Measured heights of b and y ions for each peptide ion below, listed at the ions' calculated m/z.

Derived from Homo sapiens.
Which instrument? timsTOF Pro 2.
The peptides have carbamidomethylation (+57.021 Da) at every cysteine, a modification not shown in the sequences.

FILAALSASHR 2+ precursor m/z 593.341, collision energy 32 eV
BEGIN PEAKS
mz 261.160 abund 59 (b2),
mz 374.244 abund 87 (b3),
mz 445.281 abund 83 (b4),
mz 470.247 abund 33 (y4),
mz 557.279 abund 29 (y5),
mz 670.363 abund 85 (y6),
mz 741.400 abund 58 (y7),
mz 812.437 abund 100 (y8),
mz 925.521 abund 68 (y9),
mz 1038.605 abund 9 (y10)
END PEAKS

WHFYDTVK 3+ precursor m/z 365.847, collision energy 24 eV
BEGIN PEAKS
mz 324.146 abund 42 (b2),
mz 462.256 abund 85 (y4),
mz 471.214 abund 100 (b3),
mz 625.319 abund 36 (y5),
mz 772.388 abund 34 (y6)
END PEAKS

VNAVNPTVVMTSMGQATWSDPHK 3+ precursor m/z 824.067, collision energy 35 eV
BEGIN PEAKS
mz 285.156 abund 63 (b3),
mz 381.224 abund 70 (y3),
mz 384.224 abund 75 (b4),
mz 795.436 abund 60 (b8),
mz 838.382 abund 56 (y15^2),
mz 894.504 abund 44 (b9),
mz 938.440 abund 61 (y17^2),
mz 941.448 abund 52 (y8),
mz 986.966 abund 66 (y18^2),
mz 1043.988 abund 100 (y19^2),
mz 1069.506 abund 45 (y9),
mz 1093.522 abund 88 (y20^2),
mz 1344.600 abund 58 (y12),
mz 1445.648 abund 22 (y13),
mz 1675.757 abund 50 (y15)
END PEAKS

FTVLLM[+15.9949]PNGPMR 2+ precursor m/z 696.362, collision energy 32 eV
BEGIN PEAKS
mz 348.192 abund 39 (b3),
mz 460.234 abund 38 (y4),
mz 461.276 abund 40 (b4),
mz 574.360 abund 53 (b5),
mz 671.329 abund 78 (y6),
mz 721.395 abund 81 (b6),
mz 818.365 abund 71 (y7),
mz 931.449 abund 27 (y8),
mz 1044.533 abund 92 (y9),
mz 1143.601 abund 100 (y10),
mz 1244.649 abund 69 (y11)
END PEAKS

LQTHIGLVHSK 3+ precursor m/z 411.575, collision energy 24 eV
BEGIN PEAKS
mz 445.764 abund 100 (y8^2),
mz 470.272 abund 89 (y4),
mz 480.257 abund 71 (b4),
mz 560.317 abund 82 (y10^2),
mz 583.356 abund 74 (y5),
mz 640.378 abund 63 (y6),
mz 650.362 abund 83 (b6),
mz 763.446 abund 65 (b7),
mz 991.568 abund 35 (y9)
END PEAKS

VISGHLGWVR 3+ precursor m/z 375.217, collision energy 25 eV
BEGIN PEAKS
mz 274.187 abund 31 (y2),
mz 384.219 abund 70 (y6^2),
mz 412.730 abund 72 (y7^2),
mz 456.246 abund 51 (y8^2),
mz 475.266 abund 100 (b9^2),
mz 517.288 abund 77 (y4),
mz 630.372 abund 71 (y5),
mz 767.431 abund 5 (y6),
mz 824.453 abund 27 (y7),
mz 911.485 abund 31 (y8)
END PEAKS